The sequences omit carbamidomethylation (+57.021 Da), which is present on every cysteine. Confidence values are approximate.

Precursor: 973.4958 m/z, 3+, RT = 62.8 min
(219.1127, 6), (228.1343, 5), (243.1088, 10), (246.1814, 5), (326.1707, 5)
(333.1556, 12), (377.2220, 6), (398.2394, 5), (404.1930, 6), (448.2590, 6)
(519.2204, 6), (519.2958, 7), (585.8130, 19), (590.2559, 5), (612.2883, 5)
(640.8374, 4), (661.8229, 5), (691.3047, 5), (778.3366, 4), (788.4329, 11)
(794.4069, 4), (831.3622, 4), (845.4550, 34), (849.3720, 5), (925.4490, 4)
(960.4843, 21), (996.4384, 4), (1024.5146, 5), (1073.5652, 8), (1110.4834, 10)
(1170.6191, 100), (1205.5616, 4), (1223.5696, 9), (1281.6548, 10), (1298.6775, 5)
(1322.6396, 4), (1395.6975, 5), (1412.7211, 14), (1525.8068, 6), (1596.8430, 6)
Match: AFNADATSAFGGIVALNQPLDGPTAAAMVK
How sure: 99%
Molecular formula: C129H204N34O41S; Monoisotopic mass: 2917.4644 Da; Backbone bonds with an ion: 24 of 29; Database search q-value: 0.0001; Precursor neutral mass: 2917.466 Da
Annotation: 1170.6191 = y12; 845.4550 = y9; 960.4843 = y10; 585.8130 = y12++; 1412.7211 = y14; 333.1556 = b3; 788.4329 = y8; 243.1088 = NQ internal; 1110.4834 = b12; 1281.6548 = y13-NH3; 1223.5696 = b13; 1073.5652 = y11; 519.2958 = y5; 219.1127 = b2; 448.2590 = y4; 1596.8430 = y16; 519.2204 = b5; 1525.8068 = y15; 404.1930 = b4; 377.2220 = y3; 1298.6775 = y13; 246.1814 = y2; 228.1343 = LN internal; 590.2559 = b6; 1395.6975 = y14-NH3; 398.2394 = VALN internal; 326.1707 = PLD internal; 691.3047 = b7; 849.3720 = b9; 640.8374 = y13-H2O++; 831.3622 = b9-H2O; 1205.5616 = b13-H2O; 996.4384 = b10; 1322.6396 = b14; 778.3366 = b8

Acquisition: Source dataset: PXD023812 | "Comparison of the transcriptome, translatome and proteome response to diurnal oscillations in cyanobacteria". Species of origin: Synechocystis sp. PCC 6803 substr. GT-I. The sample: strain: PCC 6803 substrain GT-I; material: cells; medium: BG-11; setting: turbidostat photobioreactor, artificial day-night light regime, 7% CO2. The proteins had been digested by trypsin. Spectra were recorded on Q Exactive HF using HCD fragmentation.